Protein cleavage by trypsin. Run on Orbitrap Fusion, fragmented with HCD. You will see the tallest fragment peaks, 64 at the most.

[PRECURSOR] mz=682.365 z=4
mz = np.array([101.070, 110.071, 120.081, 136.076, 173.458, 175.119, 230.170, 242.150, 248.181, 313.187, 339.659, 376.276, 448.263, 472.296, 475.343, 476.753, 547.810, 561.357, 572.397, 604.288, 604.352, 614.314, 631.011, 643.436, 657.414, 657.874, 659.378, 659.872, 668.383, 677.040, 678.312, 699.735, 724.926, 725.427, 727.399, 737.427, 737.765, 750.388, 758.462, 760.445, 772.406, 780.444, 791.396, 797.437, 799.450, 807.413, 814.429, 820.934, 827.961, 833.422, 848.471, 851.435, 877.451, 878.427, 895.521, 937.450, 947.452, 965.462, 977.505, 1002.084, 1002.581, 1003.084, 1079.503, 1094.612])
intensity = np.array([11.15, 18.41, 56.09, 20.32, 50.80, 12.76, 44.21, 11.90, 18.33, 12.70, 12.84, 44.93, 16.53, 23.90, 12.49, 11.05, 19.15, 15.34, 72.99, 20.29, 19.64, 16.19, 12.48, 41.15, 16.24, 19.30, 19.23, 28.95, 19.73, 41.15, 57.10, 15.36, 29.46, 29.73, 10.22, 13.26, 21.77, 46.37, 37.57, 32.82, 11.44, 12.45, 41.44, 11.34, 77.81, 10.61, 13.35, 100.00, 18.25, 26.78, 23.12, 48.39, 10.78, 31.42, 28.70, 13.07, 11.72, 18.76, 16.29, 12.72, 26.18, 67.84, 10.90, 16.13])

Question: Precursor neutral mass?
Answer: (m/z − 1.00728) × 4 = 2725.431 Da.

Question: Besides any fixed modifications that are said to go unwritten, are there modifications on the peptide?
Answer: Reportable modification: yes; a TMT 6/10/11-plex tag on the N-terminus, oxidation on M1 and a TMT 6/10/11-plex tag on K20.

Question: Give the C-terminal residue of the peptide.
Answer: K (lysine).

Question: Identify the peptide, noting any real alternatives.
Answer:
1) (tmt)-M(ox)WDLSSNQAIQIAQHDAPVK(tmt) 99%

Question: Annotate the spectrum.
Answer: 101.070 (Q immonium), 110.071 (H immonium), 230.170 (tag ion), 313.187 (internal-QAI), 376.276 (y1), 448.263 (y6²⁺), 475.343 (y2), 547.810 (y8²⁺), 572.397 (y3), 604.352 (y9²⁺), 614.314 (b3-CH4SO), 643.436 (y4), 659.378 (y10-H2O²⁺), 659.872 (y10-NH3²⁺), 668.383 (y10²⁺), 678.312 (b3), 724.926 (y11²⁺), 725.427 (y11²⁺+i), 727.399 (b4-CH4SO), 758.462 (y5), 760.445 (y12²⁺), 791.396 (b4), 814.429 (b5-CH4SO), 878.427 (b5), 895.521 (y6), 947.452 (b6-H2O), 965.462 (b6), 1079.503 (b7), 1094.612 (y8)

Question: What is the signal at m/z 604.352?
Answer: The identity of the m/z 604.352 peak is y9²⁺: the last 9 residues (IAQHDAPVK), charge 2+.